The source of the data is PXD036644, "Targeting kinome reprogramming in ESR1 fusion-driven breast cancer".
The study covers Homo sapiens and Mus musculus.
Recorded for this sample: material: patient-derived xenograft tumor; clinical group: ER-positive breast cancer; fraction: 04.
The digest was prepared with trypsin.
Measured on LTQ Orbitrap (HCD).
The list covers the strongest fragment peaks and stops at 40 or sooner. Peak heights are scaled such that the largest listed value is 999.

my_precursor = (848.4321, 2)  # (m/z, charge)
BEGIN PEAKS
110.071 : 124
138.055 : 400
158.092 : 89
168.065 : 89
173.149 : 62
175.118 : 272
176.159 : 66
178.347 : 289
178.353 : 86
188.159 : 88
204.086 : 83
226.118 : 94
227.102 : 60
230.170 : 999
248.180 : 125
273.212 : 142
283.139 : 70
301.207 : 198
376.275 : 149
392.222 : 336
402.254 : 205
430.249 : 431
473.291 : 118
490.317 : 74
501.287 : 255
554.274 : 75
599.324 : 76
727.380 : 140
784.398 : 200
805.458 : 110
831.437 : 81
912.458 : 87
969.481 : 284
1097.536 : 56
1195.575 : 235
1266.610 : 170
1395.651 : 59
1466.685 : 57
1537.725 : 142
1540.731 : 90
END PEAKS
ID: [+229.1629]-AEAPEGQGQGPQAAR (prob. 99%)
PTMs: a TMT 6/10/11-plex tag on the N-terminus
Elemental formula: C67[13C]4H115N22[15N]O25
Protein match: Protein phosphatase 1, regulatory subunit 12C (Ppp1r12c, F6XWD4)
Observed mass: 1694.850 Da
Fragment assignments:
230.170  intact tag
430.249  b2
969.481  b8
175.118  y1
501.287  b3
1195.575  y12
402.254  a2
784.398  b6
301.207  b1
1266.610  y13
273.212  a1
727.380  b5
473.291  a3
226.118  internal PQ
158.092  y1-NH3
912.458  b7
599.324  y6
283.139  internal QGP
227.102  internal PE
1395.651  y14
1097.536  b9